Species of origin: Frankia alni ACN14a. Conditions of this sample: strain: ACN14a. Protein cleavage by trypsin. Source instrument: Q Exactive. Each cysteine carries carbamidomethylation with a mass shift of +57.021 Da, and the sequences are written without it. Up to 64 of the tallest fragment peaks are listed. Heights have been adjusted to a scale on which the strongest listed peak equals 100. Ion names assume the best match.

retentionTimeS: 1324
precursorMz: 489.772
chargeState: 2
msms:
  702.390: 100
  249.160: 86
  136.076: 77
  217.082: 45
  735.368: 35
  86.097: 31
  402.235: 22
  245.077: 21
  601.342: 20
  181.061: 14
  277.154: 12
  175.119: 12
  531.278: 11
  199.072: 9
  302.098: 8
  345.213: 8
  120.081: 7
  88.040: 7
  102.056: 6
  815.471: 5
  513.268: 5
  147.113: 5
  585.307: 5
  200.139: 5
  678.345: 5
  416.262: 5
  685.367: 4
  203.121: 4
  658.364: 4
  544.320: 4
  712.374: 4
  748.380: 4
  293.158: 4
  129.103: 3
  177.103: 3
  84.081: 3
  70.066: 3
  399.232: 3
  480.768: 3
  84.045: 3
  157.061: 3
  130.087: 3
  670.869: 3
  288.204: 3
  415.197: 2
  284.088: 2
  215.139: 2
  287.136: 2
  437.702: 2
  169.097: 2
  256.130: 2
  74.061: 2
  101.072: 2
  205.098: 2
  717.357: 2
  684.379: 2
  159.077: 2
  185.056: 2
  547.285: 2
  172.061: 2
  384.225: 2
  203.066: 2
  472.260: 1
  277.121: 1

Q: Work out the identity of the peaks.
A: 74.061 = imm T | 84.045 = imm Q-NH3 | 86.097 = imm L/I | 101.072 = imm Q | 136.076 = imm Y | 159.077 = internal-TG | 175.119 = y1 | 215.139 = internal-IT | 249.160 = a2 | 277.154 = b2 | 287.136 = internal-TGQ | 288.204 = y2 | 399.232 = y3-NH3 | 415.197 = internal-TGQQ | 416.262 = y3 | 480.768 = precursor-H2O²⁺ | 544.320 = y4 | 601.342 = y5 | 684.379 = y6-H2O | 685.367 = y6-NH3 | 702.390 = y6 | 815.471 = y7

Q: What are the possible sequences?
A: YITGQQIR (0.99)

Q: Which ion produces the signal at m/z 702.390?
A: The identity of the m/z 702.390 peak is y6: the last 6 residues (TGQQIR), charge 1+.